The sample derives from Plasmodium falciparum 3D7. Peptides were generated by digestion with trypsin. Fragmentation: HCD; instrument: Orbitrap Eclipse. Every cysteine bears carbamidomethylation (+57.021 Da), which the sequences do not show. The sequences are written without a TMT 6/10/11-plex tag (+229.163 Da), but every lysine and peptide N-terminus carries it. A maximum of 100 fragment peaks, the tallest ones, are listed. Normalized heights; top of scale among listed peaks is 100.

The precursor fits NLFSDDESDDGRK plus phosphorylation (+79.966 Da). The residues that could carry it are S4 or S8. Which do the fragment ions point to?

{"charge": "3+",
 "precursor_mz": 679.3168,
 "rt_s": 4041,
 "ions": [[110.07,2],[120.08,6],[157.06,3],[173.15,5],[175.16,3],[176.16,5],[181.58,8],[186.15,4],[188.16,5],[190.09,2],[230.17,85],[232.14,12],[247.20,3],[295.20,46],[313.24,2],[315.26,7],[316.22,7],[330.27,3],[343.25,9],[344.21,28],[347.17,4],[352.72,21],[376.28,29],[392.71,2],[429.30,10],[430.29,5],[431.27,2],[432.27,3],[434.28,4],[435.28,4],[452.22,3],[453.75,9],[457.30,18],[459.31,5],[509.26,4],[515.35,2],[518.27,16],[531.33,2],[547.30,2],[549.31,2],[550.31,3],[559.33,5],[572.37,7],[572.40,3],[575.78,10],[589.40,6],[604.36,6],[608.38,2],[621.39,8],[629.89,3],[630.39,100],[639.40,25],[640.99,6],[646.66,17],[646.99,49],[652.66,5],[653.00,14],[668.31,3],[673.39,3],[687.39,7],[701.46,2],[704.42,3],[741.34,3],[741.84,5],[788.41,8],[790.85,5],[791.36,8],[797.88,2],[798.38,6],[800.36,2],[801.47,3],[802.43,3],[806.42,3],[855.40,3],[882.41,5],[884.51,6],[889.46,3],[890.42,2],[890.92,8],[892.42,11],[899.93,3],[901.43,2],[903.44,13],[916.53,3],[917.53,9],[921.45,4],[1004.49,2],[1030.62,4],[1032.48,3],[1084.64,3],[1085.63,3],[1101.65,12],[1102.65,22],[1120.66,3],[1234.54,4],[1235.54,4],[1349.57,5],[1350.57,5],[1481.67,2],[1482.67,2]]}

The modification lies on S4, hence NLFS(+79.97)DDESDDGRK. Agreement with y6++ at 453.75, y7++ at 518.27 and y8++ at 575.78 is found for S4 but not for S8.

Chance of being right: 99%
Ion assignments:
imm F 120.08
intact tag 230.17
y3++ 295.20
a1 316.22
b1 344.21
y4++ 352.72
y1 376.28
a2 429.30
y6++ 453.75
b2 457.30
y7-H2O++ 509.26
y2-NH3 515.35
y7++ 518.27
y3-NH3 572.37
y8++ 575.78
y3 589.40
b3 604.36
p-H3PO4+++ 646.66
b4-H3PO4 673.39
y4-NH3 687.39
y4 704.42
y11-H3PO4++ 741.34
b5-H3PO4 788.41
y12-H3PO4++ 797.88
y5-NH3 802.43
y6-NH3 889.46
b6-H3PO4 903.44
b7-H3PO4 1032.48
b9-H3PO4 1234.54
b9-H3PO4 isotope 1235.54
b10-H3PO4 1349.57
b10-H3PO4 isotope 1350.57
y11-H3PO4 1481.67
y11-H3PO4 isotope 1482.67